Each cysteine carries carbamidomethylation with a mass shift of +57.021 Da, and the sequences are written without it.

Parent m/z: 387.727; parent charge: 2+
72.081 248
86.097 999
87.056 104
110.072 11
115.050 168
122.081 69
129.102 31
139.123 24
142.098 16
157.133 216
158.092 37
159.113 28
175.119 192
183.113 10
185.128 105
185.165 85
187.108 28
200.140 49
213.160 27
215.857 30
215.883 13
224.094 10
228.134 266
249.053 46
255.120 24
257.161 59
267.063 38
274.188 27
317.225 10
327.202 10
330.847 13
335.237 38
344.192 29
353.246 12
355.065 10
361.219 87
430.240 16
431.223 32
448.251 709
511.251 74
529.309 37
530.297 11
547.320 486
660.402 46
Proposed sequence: [Carbamyl]-ALVSSVR
Assignment confidence: likely
Runners-up: NIVSSVR (long shot)
Neutral mass: 773.439 Da
Fragment matches (best match): 175.119: y1, 274.188: y2, 361.219: y3, 448.251: y4, 547.320: y5, 660.402: y6, 115.050: b1, 228.134: b2, 327.202: b3, 158.092: y1-17, 257.161: y2-17, 344.192: y3-17, 430.240: y4-18, 431.223: y4-17, 529.309: y5-18, 530.297: y5-17, 87.056: a1, 200.140: a2, 159.113: internal-VS-28, 185.165: internal-LV-28, 187.108: internal-VS, 213.160: internal-LV, 72.081: V immonium, 86.097: L/I immonium

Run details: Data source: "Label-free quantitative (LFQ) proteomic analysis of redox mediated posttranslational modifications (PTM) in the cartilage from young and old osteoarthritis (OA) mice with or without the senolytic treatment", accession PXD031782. Sample: Mus musculus. The sample: strain: C57BL/6; material: knee joint cartilage; health: osteoarthritis (anterior cruciate ligament transection). Enzyme: trypsin. Run on Q Exactive HF.